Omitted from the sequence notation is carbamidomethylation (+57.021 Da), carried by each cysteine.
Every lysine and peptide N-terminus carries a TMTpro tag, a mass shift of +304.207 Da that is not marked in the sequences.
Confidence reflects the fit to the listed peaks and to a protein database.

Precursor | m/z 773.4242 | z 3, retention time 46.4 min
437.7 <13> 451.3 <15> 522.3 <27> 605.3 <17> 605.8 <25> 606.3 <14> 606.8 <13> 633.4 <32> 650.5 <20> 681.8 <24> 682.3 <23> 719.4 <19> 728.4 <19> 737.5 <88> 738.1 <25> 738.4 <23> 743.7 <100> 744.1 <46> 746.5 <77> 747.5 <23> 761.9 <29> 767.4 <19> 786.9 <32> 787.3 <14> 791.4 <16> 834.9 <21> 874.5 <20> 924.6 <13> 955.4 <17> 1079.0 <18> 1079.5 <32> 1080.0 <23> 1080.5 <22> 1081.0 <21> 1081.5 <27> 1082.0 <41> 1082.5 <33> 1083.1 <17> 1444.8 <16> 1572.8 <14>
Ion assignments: y5²⁺ 437.7 | y2 522.3 | b3 633.4 | y3 650.5 | y4-H2O 719.4 | b4-H2O 728.4 | y4 737.5 | b14³⁺ 743.7 | b4 746.5 | b4+i 747.5 | p-H2O³⁺ 767.4 | y11²⁺ 786.9 | b11²⁺ 791.4 | y5 874.5 | b10 1444.8 | y11 1572.8
Call: QVTIPSQEQEHSQKA
Conf.: almost certain, 99%
Mods: only the fixed ones
Chemical formula: C87[13C]14H166N24[15N]4O33
Theoretical neutral mass: 2317.2523 Da
Precursor mass error: -0.7 ppm
Share of listed intensity explained: 49%
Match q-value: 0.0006
Precursor neutral mass: 2317.251 Da
Peptide ends: one end was not made by the enzyme
Stretches of unproven order: Q1-T3, P5-E10

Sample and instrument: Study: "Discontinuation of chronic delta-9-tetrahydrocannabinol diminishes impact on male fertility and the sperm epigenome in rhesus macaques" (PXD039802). Species: Macaca mulatta. Recorded for this sample: run type: fraction series; material: seminal fluid; mixed conditions: pre-THC, moderate THC, heavy THC and post-discontinuation samples plus pooled reference. The proteins had been digested by trypsin. Data were collected on Orbitrap Fusion. The fragment scans are low resolution (about ±0.5 m/z).